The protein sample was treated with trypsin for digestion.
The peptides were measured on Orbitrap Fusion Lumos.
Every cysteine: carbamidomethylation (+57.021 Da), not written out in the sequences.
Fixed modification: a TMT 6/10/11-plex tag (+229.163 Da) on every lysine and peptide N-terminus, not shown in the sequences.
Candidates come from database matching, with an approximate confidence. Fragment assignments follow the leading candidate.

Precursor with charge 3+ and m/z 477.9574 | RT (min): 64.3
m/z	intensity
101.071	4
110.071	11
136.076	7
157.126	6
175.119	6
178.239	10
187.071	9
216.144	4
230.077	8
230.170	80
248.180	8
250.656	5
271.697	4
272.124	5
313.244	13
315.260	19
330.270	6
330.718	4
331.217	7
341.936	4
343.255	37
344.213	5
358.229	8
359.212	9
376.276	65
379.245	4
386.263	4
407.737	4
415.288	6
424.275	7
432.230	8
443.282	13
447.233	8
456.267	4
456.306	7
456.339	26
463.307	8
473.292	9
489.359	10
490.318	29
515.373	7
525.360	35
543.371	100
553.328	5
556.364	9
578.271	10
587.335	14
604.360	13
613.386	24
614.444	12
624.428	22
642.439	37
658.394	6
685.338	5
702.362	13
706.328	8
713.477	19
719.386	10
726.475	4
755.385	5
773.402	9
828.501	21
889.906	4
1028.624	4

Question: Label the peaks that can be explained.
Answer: 376.276 (y1), 490.318 (y2), 604.360 (y3), 719.386 (y4), 343.255 (b1), 456.339 (b2), 543.371 (b3), 642.439 (b4), 713.477 (b5), 828.501 (b6), 473.292 (y2-NH3), 587.335 (y3-NH3), 702.362 (y4-NH3), 773.402 (y5-NH3), 525.360 (b3-H2O), 624.428 (b4-H2O), 315.260 (a1), 515.373 (a3), 614.444 (a4), 187.071 (int(AD)), 230.077 (int(DN)), 230.170 (cleaved tag)

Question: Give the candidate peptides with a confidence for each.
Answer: ILSVADNNK [0.99]

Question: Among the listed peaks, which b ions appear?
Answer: b1, b2, b3, b4, b5 and b6.

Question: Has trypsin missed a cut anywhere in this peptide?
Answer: Missed sites: 0.

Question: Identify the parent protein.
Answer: Plastin 1 (PLS1, A0ABI7YV17), residues 152 to 160.

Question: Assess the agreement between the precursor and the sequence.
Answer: Theory gives m/z 477.9572; the error is then +0.3 ppm.